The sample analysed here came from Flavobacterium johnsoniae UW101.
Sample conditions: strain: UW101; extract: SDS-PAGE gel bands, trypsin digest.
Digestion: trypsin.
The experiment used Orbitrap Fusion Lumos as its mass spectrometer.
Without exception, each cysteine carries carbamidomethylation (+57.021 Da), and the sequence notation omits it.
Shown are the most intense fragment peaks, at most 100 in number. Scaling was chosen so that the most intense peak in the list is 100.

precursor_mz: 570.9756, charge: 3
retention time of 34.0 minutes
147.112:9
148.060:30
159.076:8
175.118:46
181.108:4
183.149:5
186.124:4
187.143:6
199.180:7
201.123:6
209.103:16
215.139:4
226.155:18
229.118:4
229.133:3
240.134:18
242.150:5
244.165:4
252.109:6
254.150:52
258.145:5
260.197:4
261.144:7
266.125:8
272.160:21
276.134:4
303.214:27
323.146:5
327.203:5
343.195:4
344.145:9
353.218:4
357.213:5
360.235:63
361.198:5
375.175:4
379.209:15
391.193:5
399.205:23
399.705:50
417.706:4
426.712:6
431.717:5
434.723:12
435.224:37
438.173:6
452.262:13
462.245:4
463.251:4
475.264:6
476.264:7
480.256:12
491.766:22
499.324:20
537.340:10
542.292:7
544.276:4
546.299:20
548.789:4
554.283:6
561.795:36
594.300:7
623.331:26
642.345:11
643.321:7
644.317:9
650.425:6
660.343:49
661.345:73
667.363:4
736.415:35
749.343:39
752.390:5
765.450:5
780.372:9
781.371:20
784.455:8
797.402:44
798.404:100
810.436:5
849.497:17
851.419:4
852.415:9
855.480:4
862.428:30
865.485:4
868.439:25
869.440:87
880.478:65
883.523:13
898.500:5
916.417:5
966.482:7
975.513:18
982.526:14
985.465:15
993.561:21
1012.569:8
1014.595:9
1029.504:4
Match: HQLPFILLSDEDKR 99%
Mods: none; Precursor error: -3.0 ppm; Cleavages seen: 9 of 13; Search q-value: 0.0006; From protein: thioredoxin-dependent peroxiredoxin (Fjoh_0267, A5FNA8); Organism: Flavobacterium johnsoniae; Measured neutral mass: 1709.905 Da; Residues whose order the peaks leave open: H1-Q2, S9-D12
Labelled peaks: 175.118 -> y(1)+ +R, 303.214 -> y(2)+ +K, 749.343 -> y(6)+, 375.175 -> y(6)++, 862.428 -> y(7)+ +L, 431.717 -> y(7)++, 975.513 -> y(8)+ +L, 266.125 -> b(2)+ +HQ, 379.209 -> b(3)+ +L, 476.264 -> b(4)+ +P, 623.331 -> b(5)+ +F, 736.415 -> b(6)+ +I, 849.497 -> b(7)+ +L, 323.146 -> y(5)-NH3++, 361.198 -> b(3)-H2O+